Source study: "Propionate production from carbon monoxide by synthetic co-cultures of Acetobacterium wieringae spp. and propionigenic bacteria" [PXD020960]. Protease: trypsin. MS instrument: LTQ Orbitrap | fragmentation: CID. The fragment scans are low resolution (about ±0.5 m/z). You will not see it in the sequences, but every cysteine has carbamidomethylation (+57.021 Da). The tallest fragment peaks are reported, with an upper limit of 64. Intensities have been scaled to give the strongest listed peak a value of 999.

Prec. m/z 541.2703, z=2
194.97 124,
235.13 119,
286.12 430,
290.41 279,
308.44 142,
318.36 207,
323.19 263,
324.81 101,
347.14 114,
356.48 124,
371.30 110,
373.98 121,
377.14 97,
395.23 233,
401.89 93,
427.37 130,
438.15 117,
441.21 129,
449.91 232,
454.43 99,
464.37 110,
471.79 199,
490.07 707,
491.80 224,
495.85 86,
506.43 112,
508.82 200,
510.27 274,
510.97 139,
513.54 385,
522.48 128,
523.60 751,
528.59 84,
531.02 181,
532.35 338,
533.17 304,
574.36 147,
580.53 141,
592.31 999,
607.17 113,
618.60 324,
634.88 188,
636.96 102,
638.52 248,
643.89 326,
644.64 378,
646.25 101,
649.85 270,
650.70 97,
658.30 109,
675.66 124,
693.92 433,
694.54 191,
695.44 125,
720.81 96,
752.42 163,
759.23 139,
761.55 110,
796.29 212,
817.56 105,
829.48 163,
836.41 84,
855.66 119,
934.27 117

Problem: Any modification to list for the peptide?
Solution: No, none.

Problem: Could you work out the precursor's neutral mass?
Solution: In daltons, 1080.526, from (m/z − 1.00728) × 2.

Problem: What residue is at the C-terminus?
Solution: Leucine or isoleucine [L/I].

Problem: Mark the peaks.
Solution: 286.12 y3 | 490.07 y5 | 618.60 y6 | 817.56 y9 | 592.31 b6 | 796.29 b8 | 658.30 y7-NH3 | 532.35 prec-H2O++

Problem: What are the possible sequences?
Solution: YTAAGQGFGPL
Conf.: near certain

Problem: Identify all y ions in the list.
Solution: y3, y5, y6 and y9.

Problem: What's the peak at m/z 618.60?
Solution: It is y6 at m/z 618.60: the last 6 residues (QGFGPL), charge 1+.

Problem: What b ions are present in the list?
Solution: b6 and b8.